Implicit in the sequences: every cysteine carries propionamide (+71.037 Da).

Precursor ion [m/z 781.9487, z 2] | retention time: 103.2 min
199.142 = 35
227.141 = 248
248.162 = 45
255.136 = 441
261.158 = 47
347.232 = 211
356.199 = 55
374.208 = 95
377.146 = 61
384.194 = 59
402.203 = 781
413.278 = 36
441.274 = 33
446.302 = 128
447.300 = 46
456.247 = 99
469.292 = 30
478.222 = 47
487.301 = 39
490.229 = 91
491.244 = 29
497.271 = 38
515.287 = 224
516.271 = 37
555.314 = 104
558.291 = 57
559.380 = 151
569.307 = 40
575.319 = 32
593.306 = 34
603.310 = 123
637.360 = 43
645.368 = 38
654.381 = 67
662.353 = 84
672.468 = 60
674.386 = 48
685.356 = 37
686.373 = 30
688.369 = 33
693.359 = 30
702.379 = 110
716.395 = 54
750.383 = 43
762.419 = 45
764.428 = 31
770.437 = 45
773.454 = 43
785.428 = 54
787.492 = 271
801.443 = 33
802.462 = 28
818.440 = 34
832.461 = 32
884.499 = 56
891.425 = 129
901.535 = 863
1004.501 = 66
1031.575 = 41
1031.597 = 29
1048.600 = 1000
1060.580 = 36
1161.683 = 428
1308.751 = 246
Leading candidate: [+26.0157]-EVFLFNDLLVVTK, 0.90
Modifications: an acetaldehyde adduct on the N-terminus; Theoretical neutral mass: 1561.8756 Da; Explained intensity: 79%; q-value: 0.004; From protein: IQ motif and SEC7 domain-containing protein 2 (IQSEC2, Q5JU85); Order not fixed by the main ion series: E1-V2, T12-K13
Peak labels:
199.142 = 35 (unassigned)
227.141 = 248 (a2)
248.162 = 45 (y2)
255.136 = 441 (b2)
261.158 = 47 (int(FL))
347.232 = 211 (y3)
356.199 = 55 (unassigned)
374.208 = 95 (a3)
377.146 = 61 (int(FND))
384.194 = 59 (b3-H2O)
402.203 = 781 (b3)
413.278 = 36 (int(LVVT))
441.274 = 33 (int(DLLV))
446.302 = 128 (y4)
447.300 = 46 (unassigned)
456.247 = 99 (int(NDLL))
469.292 = 30 (unassigned)
478.222 = 47 (unassigned)
487.301 = 39 (unassigned)
490.229 = 91 (int(LFND))
491.244 = 29 (unassigned)
497.271 = 38 (b4-H2O)
515.287 = 224 (b4)
516.271 = 37 (unassigned)
555.314 = 104 (unassigned)
558.291 = 57 (unassigned)
559.380 = 151 (y5)
569.307 = 40 (unassigned)
575.319 = 32 (unassigned)
593.306 = 34 (unassigned)
603.310 = 123 (unassigned)
637.360 = 43 (unassigned)
645.368 = 38 (unassigned)
654.381 = 67 (unassigned)
662.353 = 84 (b5)
672.468 = 60 (y6)
674.386 = 48 (unassigned)
685.356 = 37 (unassigned)
686.373 = 30 (unassigned)
688.369 = 33 (unassigned)
693.359 = 30 (unassigned)
702.379 = 110 (unassigned)
716.395 = 54 (unassigned)
750.383 = 43 (unassigned)
762.419 = 45 (unassigned)
764.428 = 31 (unassigned)
770.437 = 45 (unassigned)
773.454 = 43 (unassigned)
785.428 = 54 (unassigned)
787.492 = 271 (y7)
801.443 = 33 (unassigned)
802.462 = 28 (unassigned)
818.440 = 34 (unassigned)
832.461 = 32 (unassigned)
884.499 = 56 (y8-NH3)
891.425 = 129 (b7)
901.535 = 863 (y8)
1004.501 = 66 (b8)
1031.575 = 41 (y9-NH3)
1031.597 = 29 (unassigned)
1048.600 = 1000 (y9)
1060.580 = 36 (unassigned)
1161.683 = 428 (y10)
1308.751 = 246 (y11)

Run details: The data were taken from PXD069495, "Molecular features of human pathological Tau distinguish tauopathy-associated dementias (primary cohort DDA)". Sampled organism(s): Homo sapiens. Experimental condition: material: cerebral cortex; clinical group: chronic traumatic encephalopathy; extract: sarkosyl-insoluble fraction. Proteolysis was carried out with trypsin. Run on timsTOF Pro.